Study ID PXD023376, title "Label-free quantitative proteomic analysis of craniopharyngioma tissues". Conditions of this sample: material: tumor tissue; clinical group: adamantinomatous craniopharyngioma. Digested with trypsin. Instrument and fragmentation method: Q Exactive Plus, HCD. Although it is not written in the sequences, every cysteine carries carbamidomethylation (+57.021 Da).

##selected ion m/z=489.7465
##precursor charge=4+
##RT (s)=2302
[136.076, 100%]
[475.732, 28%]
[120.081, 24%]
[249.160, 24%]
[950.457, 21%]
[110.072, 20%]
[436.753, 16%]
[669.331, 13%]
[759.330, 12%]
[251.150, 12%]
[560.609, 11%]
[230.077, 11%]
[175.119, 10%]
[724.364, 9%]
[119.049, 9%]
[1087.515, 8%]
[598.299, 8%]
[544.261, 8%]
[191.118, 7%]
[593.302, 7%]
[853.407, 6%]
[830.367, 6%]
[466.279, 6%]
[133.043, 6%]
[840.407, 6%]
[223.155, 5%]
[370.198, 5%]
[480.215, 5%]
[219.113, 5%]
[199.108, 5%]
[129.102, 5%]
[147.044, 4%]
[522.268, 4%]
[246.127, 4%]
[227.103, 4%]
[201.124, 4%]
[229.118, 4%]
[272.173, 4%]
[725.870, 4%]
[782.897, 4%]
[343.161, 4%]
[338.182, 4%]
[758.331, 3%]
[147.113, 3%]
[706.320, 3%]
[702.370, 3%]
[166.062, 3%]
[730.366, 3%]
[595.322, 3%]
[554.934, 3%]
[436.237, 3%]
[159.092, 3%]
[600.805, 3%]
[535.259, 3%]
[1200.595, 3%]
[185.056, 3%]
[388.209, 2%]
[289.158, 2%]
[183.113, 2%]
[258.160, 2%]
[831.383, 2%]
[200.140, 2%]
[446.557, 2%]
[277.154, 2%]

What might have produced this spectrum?
1) YLDNIHLHPEEEKYR [secure]

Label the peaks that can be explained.
175.119 y_1; 338.182 y_2; 466.279 y_3; 595.322 y_4; 199.108 y_4^3; 724.364 y_5; 853.407 y_6; 950.457 y_7; 475.732 y_7^2; 1087.515 y_8; 544.261 y_8^2; 1200.595 y_9; 600.805 y_9^2; 669.331 y_10^2; 446.557 y_10^3; 725.870 y_11^2; 782.897 y_12^2; 522.268 y_12^3; 840.407 y_13^2; 560.609 y_13^3; 598.299 y_14^3; 277.154 b_2; 289.158 y_4-H2O^2; 535.259 y_8-H2O^2; 249.160 a_2; 201.124 LD-CO internal; 223.155 IH-CO internal; 227.103 PE internal; 229.118 LD internal; 230.077 DN internal; 251.150 IH internal; 343.161 LDN internal; 388.209 HLH internal; 110.072 immonium H; 136.076 immonium Y

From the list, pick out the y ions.
y1, y2, y3, y4, y5, y6, y7, y8, y9, y10, y11, y12, y13 and y14.

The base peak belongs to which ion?
The peak at m/z 136.076 belongs to immonium Y, i.e. the immonium ion of tyrosine.

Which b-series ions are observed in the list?
b2.